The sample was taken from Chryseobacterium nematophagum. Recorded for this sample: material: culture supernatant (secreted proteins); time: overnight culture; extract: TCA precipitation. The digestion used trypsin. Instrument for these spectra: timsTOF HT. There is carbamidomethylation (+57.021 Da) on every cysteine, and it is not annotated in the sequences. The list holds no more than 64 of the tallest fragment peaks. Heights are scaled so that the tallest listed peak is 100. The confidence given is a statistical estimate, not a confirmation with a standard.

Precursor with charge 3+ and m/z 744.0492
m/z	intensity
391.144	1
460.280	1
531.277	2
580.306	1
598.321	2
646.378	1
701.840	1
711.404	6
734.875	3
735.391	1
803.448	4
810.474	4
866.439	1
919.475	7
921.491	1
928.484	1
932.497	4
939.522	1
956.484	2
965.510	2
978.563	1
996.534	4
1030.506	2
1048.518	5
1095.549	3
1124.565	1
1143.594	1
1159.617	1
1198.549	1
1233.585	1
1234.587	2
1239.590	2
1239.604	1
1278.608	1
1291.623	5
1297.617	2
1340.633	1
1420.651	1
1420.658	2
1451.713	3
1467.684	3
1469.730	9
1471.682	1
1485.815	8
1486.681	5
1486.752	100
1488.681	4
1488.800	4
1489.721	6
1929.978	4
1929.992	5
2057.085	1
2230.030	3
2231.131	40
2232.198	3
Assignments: 646.38 -> y5, 919.48 -> y8, 1048.52 -> y9, 1234.59 -> y10, 1291.62 -> y11, 1420.66 -> y12, 1929.98 -> y17, 965.51 -> y17(2+), 598.32 -> b6, 711.40 -> b7, 810.47 -> b8, 939.52 -> b9, 996.53 -> b10, 1030.51 -> y9-H2O, 701.84 -> y12-H2O(2+), 956.48 -> y17-H2O(2+), 580.31 -> b6-H2O, 921.49 -> b9-H2O
Peptide matches: {"N[Deamidated]GKPVTIVEGWEGSEEELKK": "probable, 90%"}
Mods: deamidation on N1
Cleavages seen: 9 of 19
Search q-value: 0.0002
Neutral mass: 2229.126 Da
Order taken from the database: N1-K3, P4-T6, G13-E15, E16-K20